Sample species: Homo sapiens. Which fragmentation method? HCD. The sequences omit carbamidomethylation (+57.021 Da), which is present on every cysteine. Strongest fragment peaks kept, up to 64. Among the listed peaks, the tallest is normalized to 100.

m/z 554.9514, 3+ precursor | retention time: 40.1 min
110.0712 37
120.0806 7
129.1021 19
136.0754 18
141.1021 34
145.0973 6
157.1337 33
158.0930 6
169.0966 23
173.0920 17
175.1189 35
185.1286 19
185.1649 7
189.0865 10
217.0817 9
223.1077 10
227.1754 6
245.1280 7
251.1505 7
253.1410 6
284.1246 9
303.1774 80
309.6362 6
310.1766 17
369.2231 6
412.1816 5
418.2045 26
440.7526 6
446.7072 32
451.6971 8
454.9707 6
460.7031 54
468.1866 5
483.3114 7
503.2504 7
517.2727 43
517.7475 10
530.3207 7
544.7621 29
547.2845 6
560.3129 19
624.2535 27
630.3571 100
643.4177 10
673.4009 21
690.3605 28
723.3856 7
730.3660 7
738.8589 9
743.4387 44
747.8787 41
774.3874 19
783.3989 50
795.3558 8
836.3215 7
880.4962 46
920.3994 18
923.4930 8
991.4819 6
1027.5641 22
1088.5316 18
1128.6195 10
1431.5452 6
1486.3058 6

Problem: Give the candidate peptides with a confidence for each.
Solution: PADGGHTFHILVDAGR (confidence 99%)

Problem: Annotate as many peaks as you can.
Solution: 175.12: y1, 303.18: y3, 418.20: y4, 517.27: y5, 630.36: y6, 743.44: y7, 880.50: y8, 440.75: y8^2+, 1027.56: y9, 1128.62: y10, 690.36: y13^2+, 747.88: y14^2+, 783.40: y15^2+, 169.10: b2, 284.12: b3, 920.40: b9, 460.70: b9^2+, 158.09: y1-17, 738.86: y14-18^2+, 774.39: y15-18^2+, 309.64: b7-18^2+, 451.70: b9-18^2+, 141.10: a2, 227.18: int. IL, 251.15: int. HI, 110.07: immonium H, 120.08: immonium F

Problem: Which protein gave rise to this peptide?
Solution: Testis-specific Y-encoded-like protein 6 (TSPYL6, Q8N831), residues 64 to 79.

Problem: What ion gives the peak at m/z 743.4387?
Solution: The m/z 743.4387 peak is y7, meaning the last 7 residues (ILVDAGR), charge 1+.

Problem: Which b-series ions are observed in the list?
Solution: b2, b3 and b9.

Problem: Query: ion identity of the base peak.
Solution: Peak at m/z 630.3571, assigned y6: the last 6 residues (LVDAGR), charge 1+.